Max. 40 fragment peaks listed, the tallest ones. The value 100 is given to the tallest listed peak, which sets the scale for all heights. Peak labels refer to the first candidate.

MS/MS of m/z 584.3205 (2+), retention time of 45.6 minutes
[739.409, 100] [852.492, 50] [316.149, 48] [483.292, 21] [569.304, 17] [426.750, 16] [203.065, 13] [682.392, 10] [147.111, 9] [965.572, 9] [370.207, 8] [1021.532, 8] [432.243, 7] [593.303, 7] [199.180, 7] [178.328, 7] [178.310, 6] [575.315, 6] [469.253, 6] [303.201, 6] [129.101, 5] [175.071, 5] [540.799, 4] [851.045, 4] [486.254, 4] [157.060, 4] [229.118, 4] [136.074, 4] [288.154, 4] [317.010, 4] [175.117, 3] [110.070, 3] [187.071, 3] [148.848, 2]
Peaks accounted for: 147.111 y1 +K; 303.201 y3 +GV; 432.243 y4 +E; 569.304 y5 +H; 682.392 y6 +L; 739.409 y7 +G; 370.207 y7++; 852.492 y8 +L; 426.750 y8++; 965.572 y9 +L; 483.292 y9++; 540.799 y10++ +D; 203.065 b2 +SD; 316.149 b3 +L; 486.254 b5 +LG; 1021.532 b10; 129.101 y1-H2O; 175.071 a2; 288.154 a3; 575.315 precursor-H2O++; 187.071 EG internal; 229.118 DL internal; 110.070 imm H
Peptide call: SDLLGLHEGVK, confident, 99%
Chemical formula: C51H86N14O17 | Calculated monoisotopic mass: 1166.6295 Da | Mass error: -2.6 ppm | Matched intensity: 87% | Cleavages seen: 9 of 10 | Neutral mass: 1166.626 Da | Order not fixed by the main ion series: G9-V10

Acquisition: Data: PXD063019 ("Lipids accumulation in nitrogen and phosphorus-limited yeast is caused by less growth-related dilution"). The study covers Yarrowia lipolytica and Rhodotorula toruloides. The digesting enzyme was trypsin. Spectra were acquired by HCD fragmentation.